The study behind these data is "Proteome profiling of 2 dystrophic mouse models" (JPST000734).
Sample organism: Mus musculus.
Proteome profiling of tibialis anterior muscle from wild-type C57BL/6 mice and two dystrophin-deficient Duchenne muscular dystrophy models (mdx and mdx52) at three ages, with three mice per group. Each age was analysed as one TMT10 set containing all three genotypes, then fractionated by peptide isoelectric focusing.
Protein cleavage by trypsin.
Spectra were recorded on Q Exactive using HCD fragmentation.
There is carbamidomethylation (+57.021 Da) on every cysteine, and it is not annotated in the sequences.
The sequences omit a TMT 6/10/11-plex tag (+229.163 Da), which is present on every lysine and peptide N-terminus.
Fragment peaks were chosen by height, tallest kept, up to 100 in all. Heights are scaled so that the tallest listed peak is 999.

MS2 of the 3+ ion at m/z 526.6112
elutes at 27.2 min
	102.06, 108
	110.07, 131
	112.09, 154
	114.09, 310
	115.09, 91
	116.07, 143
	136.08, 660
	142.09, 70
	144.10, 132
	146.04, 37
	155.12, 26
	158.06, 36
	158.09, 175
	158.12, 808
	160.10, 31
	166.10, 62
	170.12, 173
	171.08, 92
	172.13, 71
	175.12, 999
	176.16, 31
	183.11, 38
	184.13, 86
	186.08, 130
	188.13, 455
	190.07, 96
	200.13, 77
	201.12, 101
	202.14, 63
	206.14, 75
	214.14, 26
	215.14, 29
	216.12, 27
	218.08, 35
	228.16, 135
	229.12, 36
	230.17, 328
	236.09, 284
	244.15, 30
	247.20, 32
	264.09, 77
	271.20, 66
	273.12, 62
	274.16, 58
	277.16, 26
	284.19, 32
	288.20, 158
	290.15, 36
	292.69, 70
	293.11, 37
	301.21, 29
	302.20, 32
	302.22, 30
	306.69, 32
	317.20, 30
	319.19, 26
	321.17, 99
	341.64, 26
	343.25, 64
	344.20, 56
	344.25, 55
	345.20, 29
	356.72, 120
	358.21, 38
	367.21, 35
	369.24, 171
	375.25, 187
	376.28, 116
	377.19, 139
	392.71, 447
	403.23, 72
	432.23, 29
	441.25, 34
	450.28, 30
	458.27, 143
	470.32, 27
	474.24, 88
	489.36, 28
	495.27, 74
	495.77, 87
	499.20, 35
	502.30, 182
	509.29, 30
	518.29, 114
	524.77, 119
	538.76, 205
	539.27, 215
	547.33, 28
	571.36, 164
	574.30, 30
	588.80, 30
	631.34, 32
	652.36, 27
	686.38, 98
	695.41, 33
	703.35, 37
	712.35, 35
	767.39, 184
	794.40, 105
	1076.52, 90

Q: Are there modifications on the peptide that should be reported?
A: No modifications to list.

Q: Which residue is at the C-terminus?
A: Arginine (R).

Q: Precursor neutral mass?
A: Taking the proton mass 1.00728 off the m/z and then multiplying by 3 gives 1576.812 Da.

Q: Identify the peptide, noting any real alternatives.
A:
1. RPEGDYEVLDR, probability 0.99

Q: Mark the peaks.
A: y1 at 175.12; y2 at 290.15; y3 at 403.23; y4 at 502.30; y5 at 631.34; y6 at 794.40; b3(2+) at 306.69; b5(2+) at 392.71; b6(2+) at 474.24; b7 at 1076.52; b7(2+) at 538.76; y1-NH3 at 158.09; y2-NH3 at 273.12; b4-NH3 at 652.36; b5-NH3 at 767.39; imm E at 102.06; imm R-NH3 at 112.09; imm Y at 136.08; whole tag at 230.17; b7(2+) iso1 at 539.27

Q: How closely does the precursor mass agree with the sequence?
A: The calculated value is m/z 526.6089, and the resulting error is +4.4 ppm.

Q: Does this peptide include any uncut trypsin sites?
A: None present.

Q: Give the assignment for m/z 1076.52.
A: The peak at m/z 1076.52 is the ion b7, which here means the first 7 residues (RPEGDYE), charge 1+.

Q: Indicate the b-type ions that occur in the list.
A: b3, b5, b6 and b7.